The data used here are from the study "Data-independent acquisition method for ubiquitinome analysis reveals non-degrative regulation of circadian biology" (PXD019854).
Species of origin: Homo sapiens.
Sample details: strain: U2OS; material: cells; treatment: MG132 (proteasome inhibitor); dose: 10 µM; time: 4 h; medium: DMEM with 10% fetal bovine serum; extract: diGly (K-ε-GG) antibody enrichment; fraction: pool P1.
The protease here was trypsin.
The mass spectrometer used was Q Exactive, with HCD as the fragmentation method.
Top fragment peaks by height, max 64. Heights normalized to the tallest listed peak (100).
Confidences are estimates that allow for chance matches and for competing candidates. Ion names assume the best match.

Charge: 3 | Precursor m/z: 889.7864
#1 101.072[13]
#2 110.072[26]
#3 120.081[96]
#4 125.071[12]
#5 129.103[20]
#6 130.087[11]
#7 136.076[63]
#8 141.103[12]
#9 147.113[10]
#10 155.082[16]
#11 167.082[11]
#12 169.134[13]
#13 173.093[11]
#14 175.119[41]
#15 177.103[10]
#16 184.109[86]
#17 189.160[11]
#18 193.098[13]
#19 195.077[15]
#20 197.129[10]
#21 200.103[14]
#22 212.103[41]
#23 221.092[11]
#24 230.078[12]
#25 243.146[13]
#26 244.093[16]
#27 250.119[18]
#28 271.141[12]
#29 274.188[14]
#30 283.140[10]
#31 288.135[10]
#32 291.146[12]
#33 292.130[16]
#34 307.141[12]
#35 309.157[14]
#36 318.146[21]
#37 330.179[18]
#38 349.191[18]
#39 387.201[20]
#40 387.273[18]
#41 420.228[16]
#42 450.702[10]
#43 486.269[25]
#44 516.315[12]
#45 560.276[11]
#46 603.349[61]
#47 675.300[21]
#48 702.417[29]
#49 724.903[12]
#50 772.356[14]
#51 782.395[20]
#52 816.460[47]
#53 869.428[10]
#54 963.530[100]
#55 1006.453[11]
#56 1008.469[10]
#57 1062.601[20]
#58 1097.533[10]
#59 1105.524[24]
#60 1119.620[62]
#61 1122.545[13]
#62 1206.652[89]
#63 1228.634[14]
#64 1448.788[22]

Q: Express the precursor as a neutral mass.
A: 2666.337 Da [(m/z − 1.00728) × 3].

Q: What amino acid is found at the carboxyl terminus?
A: Arginine, i.e. R.

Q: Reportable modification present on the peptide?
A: Yes. On the peptide: a diglycine remnant of ubiquitin on K12.

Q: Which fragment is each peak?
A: y1 +R = 175.119 | y2 +V = 274.188 | y3 +L = 387.273 | y4 +E = 516.315 | y5 +S = 603.349 | y6 +V = 702.417 | y7 +N = 816.460 | y8 +F = 963.530 | y9 +V = 1062.601 | y10 +G = 1119.620 | y11 +S = 1206.652 | y12 +K(gg) = 1448.788 | y12(2+) = 724.903 | y21(2+) = 1228.634 | b2 +NP = 212.103 | b3 +P = 309.157 | b2-17 = 195.077 | b3-18 = 291.146 | b3-17 = 292.130 | a2 = 184.109 | PG internal = 155.082 | GY-28 internal = 193.098 | GY internal = 221.092 | PGY internal = 318.146 | K(gg)S internal = 330.179 | K(gg)SG internal = 387.201 | VK(gg)SG internal = 486.269 | PGYLE internal = 560.276 | PGYLED internal = 675.300 | immonium F = 120.081 | immonium Y = 136.076

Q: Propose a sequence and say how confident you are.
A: NPPGYLEDSFVK(gg)SGVFNVSELVR
Match confidence: high
Not ruled out: nothing close

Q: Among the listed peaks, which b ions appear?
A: b2 and b3.

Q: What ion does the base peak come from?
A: m/z 963.530 is y8: the last 8 residues (FNVSELVR), charge 1+.

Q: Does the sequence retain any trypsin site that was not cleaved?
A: No missed cleavages.

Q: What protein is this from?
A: Nuclear factor 1 B-type (NFIB, O00712), residues 203 to 225.